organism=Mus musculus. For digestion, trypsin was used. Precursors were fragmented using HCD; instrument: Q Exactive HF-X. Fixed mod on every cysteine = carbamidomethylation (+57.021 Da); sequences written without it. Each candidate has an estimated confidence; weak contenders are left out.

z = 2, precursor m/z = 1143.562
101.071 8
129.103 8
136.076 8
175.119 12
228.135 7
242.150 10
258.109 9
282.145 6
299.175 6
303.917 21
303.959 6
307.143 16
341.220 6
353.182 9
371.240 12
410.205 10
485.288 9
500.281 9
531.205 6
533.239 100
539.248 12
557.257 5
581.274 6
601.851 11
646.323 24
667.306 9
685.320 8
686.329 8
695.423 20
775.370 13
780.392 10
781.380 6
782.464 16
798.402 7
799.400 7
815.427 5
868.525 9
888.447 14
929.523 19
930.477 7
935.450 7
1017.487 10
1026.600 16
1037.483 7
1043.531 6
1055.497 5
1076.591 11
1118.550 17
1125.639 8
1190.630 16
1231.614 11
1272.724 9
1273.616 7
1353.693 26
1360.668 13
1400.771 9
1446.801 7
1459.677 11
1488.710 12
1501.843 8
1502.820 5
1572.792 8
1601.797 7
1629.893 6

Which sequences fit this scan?
EGLQEQLQELTELELPECK
Confidence: high
Alternatives: none

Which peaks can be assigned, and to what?
101.071 = immonium Q | 129.103 = y1-H2O | 242.150 = LQ internal | 258.109 = QE internal | 282.145 = b3-H2O | 307.143 = y2 | 410.205 = b4-H2O | 533.239 = y4 | 539.248 = b5-H2O | 557.257 = b5 | 646.323 = y5 | 667.306 = b6-H2O | 685.320 = b6 | 775.370 = y6 | 780.392 = b7-H2O | 781.380 = b7-NH3 | 798.402 = b7 | 888.447 = y7 | 1017.487 = y8 | 1037.483 = b9-H2O | 1055.497 = b9 | 1118.550 = y9 | 1231.614 = y10 | 1360.668 = y11 | 1488.710 = y12 | 1601.797 = y13
Probable co-eluting peptide: ALIGMTAGATGAFVGTPAEVALIR/2 at m/z 1144.13, with 175.119 = y1 | 868.525 = y8 | 1026.600 = y10 | 1272.724 = y12 | 1501.843 = y15 | 1629.893 = y17